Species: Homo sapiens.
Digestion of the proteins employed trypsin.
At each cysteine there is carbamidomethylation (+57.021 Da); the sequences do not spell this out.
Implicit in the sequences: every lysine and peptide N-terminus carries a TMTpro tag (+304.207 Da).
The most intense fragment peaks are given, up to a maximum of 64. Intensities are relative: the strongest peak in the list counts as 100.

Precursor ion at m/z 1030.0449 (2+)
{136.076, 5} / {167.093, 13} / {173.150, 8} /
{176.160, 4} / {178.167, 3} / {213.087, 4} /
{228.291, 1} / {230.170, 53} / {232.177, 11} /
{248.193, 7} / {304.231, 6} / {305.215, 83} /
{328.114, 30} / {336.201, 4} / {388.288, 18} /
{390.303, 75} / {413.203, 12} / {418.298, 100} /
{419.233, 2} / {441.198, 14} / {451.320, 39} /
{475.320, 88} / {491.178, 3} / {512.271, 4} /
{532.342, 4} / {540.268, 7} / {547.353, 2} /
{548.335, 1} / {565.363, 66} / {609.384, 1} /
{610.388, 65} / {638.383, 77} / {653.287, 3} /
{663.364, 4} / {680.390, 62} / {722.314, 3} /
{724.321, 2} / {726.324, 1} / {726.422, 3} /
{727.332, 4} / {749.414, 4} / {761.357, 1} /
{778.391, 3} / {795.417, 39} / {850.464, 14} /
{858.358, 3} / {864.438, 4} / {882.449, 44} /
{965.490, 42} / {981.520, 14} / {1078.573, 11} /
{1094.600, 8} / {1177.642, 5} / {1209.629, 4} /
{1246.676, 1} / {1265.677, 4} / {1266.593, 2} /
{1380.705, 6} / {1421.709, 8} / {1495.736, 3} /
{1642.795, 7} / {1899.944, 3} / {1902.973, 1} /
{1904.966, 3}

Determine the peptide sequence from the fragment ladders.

Precursor m/z 1030.0449 at 2+ works out to 2058.075 Da neutral mass.

y series, reading in from the C-terminus, initial value water plus a proton (19.018):
y1 451.320: +432.302 = K(+304.21)
y2 565.363: +114.043 = N
y3 680.390: +115.027 = D
y4 795.417: +115.027 = tentatively D
y5 882.449: +87.032 = S
y6 981.520: +99.071 = V
y7 1094.600: +113.080 = L/I
y8 1209.629: +115.029 = D
y10 1421.709: +212.080 = a gap, perhaps D + P
Intact peptide (MH+) less the final y ion: 637.37 = a gap, perhaps F + W, after taking off the terminal +304.21

b ladder as read from the N-terminus, with a proton (1.007) as the base:
b1 418.298: +417.291 = L/I with the terminal +304.21
b2 475.320: +57.022 = G
b3 638.383: +163.063 = Y
b5 850.464: +212.081 = a gap, perhaps D + P
b6 965.490: +115.026 = D
b7 1078.573: +113.083 = L/I
b8 1177.642: +99.069 = V

That gives LGY[gap 212.081]DLVS[gap 115.027]DNK; these steps do not settle the rest. Leu and Ile weigh the same, so both are written L.

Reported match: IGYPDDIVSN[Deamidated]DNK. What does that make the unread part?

212.081 = PD (calculated 212.080)
115.027 = N[Deamidated] (calculated 115.027)
Its calculated mass is 2058.077 Da, and the precursor gives 2058.075.

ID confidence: 0.99
Assignments: 451.320 y(1)+ +K, 565.363 y(2)+ +N, 680.390 y(3)+ +D, 795.417 y(4)+ +N[Deamidated], 882.449 y(5)+ +S, 981.520 y(6)+ +V, 1094.600 y(7)+ +I, 1209.629 y(8)+ +D, 1421.709 y(10)+ +PD, 418.298 b(1)+ +I, 475.320 b(2)+ +G, 638.383 b(3)+ +Y, 850.464 b(5)+ +PD, 965.490 b(6)+ +D, 1078.573 b(7)+ +I, 1177.642 b(8)+ +V, 547.353 y(2)-H2O+, 548.335 y(2)-NH3+, 663.364 y(3)-NH3+, 778.391 y(4)-NH3+, 864.438 y(5)-H2O+, 390.303 a(1)+, 610.388 a(3)+, 213.087 PD internal, 328.114 PDD internal, 441.198 PDDI internal, 491.178 YPDD internal, 540.268 PDDIV internal, 136.076 immonium Y, 305.215 whole tag